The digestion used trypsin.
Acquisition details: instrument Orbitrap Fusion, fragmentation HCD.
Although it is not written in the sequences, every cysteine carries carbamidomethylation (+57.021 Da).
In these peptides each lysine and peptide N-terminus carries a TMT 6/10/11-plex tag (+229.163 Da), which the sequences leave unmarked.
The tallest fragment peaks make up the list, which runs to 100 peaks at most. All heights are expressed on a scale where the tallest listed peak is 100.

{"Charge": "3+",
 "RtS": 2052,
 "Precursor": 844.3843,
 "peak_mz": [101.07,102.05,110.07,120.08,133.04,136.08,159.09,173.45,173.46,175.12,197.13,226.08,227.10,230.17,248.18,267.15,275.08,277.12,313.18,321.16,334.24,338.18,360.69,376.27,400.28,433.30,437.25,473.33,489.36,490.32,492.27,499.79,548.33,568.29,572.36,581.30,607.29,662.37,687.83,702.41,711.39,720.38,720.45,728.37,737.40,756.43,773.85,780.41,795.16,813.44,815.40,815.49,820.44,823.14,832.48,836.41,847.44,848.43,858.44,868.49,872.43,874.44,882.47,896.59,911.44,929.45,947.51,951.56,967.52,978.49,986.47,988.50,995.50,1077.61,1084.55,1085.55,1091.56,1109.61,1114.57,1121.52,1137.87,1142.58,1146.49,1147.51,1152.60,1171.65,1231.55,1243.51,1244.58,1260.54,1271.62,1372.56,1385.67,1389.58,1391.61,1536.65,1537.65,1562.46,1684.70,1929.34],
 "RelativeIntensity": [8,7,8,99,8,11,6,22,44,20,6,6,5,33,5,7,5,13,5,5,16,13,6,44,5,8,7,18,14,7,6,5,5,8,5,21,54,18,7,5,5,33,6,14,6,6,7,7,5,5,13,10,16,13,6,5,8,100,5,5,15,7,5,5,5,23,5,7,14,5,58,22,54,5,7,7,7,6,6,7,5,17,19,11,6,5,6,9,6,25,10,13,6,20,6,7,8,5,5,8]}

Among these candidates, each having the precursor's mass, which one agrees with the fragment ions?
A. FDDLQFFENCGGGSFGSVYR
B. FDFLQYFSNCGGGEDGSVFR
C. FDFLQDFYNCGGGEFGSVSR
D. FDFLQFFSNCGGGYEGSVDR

A, FDDLQFFENCGGGSFGSVYR.

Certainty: confident
Fragment ions: 101.07: imm. Q; 102.05: imm. E; 120.08: imm. F; 133.04: imm. C(cam); 136.08: imm. Y; 175.12: y_1; 230.17: tag ion; 275.08: int(NC); 277.12: int(FE); 321.16: y_2-NH3; 338.18: y_2; 437.25: y_3; 492.27: b_2; 581.30: y_5; 607.29: b_3; 720.38: b_4; 728.37: y_6; 815.40: y_7; 820.44: a_5; 848.43: b_5; 872.43: y_8; 911.44: y_9-H2O; 929.45: y_9; 986.47: y_10; 995.50: b_6; 1142.58: b_7; 1146.49: y_11; 1243.51: y_12-NH3; 1260.54: y_12; 1271.62: b_8; 1372.56: y_13-NH3; 1385.67: b_9; 1389.58: y_13; 1536.65: y_14; 1537.65: y_14 iso1